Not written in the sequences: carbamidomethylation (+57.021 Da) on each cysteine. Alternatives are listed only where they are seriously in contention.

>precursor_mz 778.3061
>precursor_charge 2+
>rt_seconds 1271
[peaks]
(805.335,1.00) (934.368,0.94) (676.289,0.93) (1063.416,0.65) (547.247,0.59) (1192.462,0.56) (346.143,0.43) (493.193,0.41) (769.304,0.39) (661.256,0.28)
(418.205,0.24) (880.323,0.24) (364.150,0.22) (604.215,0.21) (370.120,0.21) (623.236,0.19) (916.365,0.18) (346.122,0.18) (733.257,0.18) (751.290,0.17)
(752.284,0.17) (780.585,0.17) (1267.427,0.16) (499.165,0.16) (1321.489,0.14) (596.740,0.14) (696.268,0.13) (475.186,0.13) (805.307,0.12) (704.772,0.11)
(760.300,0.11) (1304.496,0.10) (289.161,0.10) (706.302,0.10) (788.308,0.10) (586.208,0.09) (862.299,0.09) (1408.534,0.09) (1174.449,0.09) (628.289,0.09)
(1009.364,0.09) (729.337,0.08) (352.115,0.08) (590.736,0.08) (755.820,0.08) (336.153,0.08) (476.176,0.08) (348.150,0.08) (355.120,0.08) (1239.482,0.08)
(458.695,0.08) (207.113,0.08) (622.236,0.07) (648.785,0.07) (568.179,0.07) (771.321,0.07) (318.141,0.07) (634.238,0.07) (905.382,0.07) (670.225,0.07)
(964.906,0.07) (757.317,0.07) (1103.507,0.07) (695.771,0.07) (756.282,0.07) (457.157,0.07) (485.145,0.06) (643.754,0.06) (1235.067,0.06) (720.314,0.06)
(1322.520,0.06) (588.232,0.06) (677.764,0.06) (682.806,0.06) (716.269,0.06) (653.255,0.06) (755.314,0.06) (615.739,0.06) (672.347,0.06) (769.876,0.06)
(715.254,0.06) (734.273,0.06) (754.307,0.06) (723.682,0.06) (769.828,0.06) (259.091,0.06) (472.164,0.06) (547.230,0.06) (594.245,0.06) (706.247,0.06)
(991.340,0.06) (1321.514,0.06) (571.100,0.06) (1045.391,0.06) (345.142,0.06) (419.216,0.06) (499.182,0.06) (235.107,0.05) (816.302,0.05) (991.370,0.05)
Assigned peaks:
207.113: a2
235.107: b2
259.091: int(EE)
289.161: y3
336.153: a3
346.122: int(SEE)
346.143: b3-H2O
364.150: b3
418.205: y4
475.186: b4-H2O
493.193: b4
547.247: y5
594.245: a5
596.740: y10²⁺
622.236: b5
661.256: y11²⁺
676.289: y6
695.771: y12-H2O²⁺
696.268: y12-NH3²⁺
704.772: y12²⁺
769.304: parent-H2O²⁺
788.308: y7-NH3
805.335: y7
862.299: b7-H2O
880.323: b7
916.365: y8-H2O
934.368: y8
991.340: b8-H2O
1009.364: b8
1063.416: y9
1174.449: y10-H2O
1192.462: y10
1321.514: y11
1322.520: y11 13C
1408.534: y12
Peptide: FSEEEEEEEEGGR
Posterior probability: 0.99
Calculated monoisotopic mass: 1554.5958 Da | Explained intensity: 61% | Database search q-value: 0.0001 | Observed mass: 1554.598 Da | Stretches of unproven order: G11-R13

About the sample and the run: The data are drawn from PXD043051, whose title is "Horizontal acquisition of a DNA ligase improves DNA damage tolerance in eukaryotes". The sample is from Adineta vaga. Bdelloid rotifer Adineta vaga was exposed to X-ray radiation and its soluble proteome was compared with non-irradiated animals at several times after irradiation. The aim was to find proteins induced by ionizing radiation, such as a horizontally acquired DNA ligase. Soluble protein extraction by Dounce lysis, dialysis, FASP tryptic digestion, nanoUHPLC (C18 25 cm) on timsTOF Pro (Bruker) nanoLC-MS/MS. Conditions of this sample: material: whole animal soluble protein extract. Protease for the digest: trypsin. Acquired on timsTOF Pro.